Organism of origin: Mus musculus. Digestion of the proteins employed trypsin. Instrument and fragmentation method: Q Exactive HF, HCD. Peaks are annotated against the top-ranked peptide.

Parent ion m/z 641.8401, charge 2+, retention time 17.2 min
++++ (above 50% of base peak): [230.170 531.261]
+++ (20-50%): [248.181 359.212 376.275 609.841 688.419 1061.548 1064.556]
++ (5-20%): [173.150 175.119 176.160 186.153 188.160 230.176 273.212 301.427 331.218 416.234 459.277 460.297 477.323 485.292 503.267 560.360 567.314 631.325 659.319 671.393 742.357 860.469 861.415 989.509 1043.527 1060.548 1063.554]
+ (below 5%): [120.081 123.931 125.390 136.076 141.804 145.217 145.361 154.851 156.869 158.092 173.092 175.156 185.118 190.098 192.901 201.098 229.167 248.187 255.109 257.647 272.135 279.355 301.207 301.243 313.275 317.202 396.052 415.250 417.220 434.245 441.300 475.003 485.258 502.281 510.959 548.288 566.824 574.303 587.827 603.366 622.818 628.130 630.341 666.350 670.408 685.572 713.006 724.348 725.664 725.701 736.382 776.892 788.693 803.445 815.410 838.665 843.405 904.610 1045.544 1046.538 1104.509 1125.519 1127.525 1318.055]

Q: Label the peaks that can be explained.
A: 230.170: intact tag | 331.218: a1 | 359.212: b1 | 376.275: y1 | 416.234: b2 | 460.297: y2-17 | 477.323: y2 | 503.267: a3 | 531.261: b3 | 560.360: y3-64 | 609.841: precursor-64^2 | 631.325: a4 | 659.319: b4 | 688.419: y4-64 | 742.357: b5-64 | 803.445: y5-64 | 843.405: b6-64 | 860.469: y6-64

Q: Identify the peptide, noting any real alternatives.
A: (tmt)-EGDQM(ox)TK(tmt)
Confidence: 98%

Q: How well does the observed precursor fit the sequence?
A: The m/z should be 641.8393 in theory, so the error is +1.2 ppm.

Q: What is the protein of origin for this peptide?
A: Acyl-coenzyme A thioesterase 11 (Acot11, Q8VHQ9), residues 537 to 543.